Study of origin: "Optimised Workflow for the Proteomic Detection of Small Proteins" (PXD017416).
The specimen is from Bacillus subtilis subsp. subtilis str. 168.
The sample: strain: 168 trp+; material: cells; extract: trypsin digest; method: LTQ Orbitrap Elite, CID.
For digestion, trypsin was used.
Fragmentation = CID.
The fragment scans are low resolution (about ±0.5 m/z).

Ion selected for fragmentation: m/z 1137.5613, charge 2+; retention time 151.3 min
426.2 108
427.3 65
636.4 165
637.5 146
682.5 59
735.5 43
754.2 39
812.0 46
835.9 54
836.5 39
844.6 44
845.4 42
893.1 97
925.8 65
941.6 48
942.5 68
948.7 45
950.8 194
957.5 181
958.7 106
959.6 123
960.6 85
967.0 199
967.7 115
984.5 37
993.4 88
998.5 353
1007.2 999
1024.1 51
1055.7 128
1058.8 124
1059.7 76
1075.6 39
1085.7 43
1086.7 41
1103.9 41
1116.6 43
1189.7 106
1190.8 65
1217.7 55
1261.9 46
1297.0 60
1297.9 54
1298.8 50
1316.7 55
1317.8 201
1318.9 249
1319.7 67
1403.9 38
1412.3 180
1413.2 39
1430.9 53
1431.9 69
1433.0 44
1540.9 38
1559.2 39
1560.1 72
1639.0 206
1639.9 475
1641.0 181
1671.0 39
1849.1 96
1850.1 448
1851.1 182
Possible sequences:
1. DINPEFQIGAMVSHVPIYPF (90%)
Modified residues: none
Chemical formula: C107H156N24O29S
Precursor error: -4.8 ppm
Precursor neutral mass: 2273.108 Da
Cleavage: one end was not made by the enzyme
Residues the ladder does not order: D1-N3, P4-Q7, G9-A10, S13-H14, P16-I17, Y18-F20
Fragment matches: b15 1639.0; y12 1317.8; y17(2+) 967.0; b8 957.5; y5 636.4; y9 1058.8; y8 959.6; y3 426.2; b8 13C 958.7; y10 1189.7; b17 1849.1; y8 13C 960.6; y9 13C 1059.7; y10 13C 1190.8; y13 1430.9; y8-18 941.6; b10 1085.7; y6 735.5; y14-18 1540.9